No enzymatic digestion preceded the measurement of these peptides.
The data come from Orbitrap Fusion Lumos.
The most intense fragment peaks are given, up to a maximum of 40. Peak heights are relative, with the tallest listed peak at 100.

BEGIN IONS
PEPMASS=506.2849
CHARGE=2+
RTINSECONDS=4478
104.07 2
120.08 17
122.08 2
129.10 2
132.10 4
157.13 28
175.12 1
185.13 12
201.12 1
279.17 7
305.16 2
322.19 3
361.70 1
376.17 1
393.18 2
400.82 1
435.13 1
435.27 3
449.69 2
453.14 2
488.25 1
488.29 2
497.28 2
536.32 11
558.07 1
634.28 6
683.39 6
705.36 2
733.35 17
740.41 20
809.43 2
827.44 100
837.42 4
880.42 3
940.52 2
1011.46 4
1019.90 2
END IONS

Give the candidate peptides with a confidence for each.
  ALSGFTIFR (99%)

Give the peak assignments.
827.44 (y7) | 157.13 (a2) | 740.41 (y6) | 120.08 (imm(F)) | 185.13 (b2) | 536.32 (y4) | 683.39 (y5) | 435.27 (y3) | 322.19 (y2) | 393.18 (internal SGFT) | 940.52 (y8) | 497.28 (p-H2O²⁺) | 809.43 (y7-H2O) | 305.16 (y2-NH3) | 175.12 (y1) | 361.70 (y6-H2O²⁺) | 201.12 (internal LS)

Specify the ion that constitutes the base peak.
At m/z 827.44 the ion is y7, which denotes the last 7 residues (SGFTIFR), charge 1+.

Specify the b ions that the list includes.
b2.

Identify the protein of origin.
Glutamate-rich WD repeat-containing protein 1 (GRWD1, Q9BQ67), residues 434 to 442.